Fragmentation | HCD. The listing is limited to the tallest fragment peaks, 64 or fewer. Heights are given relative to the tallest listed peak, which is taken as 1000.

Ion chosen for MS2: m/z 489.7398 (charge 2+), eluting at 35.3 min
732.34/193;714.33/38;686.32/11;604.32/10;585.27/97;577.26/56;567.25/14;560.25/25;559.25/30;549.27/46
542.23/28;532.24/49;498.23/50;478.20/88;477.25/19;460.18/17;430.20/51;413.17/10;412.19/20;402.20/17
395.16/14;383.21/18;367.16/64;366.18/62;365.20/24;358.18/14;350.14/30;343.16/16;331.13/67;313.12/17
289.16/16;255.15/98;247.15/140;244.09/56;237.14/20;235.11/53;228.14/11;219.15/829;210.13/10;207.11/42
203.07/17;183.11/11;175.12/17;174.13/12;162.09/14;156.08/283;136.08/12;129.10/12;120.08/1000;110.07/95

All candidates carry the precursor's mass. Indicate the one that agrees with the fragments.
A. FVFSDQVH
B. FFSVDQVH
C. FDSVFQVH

Candidate A: FVFSDQVH. Looking at matched b and y ions, we get 7 for A, 4 for B and 4 for C.

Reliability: 0.99
Ion assignments: 120.08 (immonium F); 219.15 (a2); 156.08 (y1); 732.34 (y6); 247.15 (b2); 255.15 (y2); 585.27 (y5); 110.07 (immonium H); 478.20 (internal-FSDQ); 331.13 (internal-SDQ); 366.18 (y3-17); 244.09 (internal-DQ); 235.11 (internal-FS); 430.20 (internal-SDQV); 498.23 (y4); 207.11 (internal-FS-28); 714.33 (y6-18); 350.14 (internal-FSD); 365.20 (y3-18); 237.14 (y2-18); 383.21 (y3); 313.12 (internal-SDQ-18); 203.07 (internal-SD); 343.16 (internal-DQV); 567.25 (y5-18); 228.14 (internal-QV)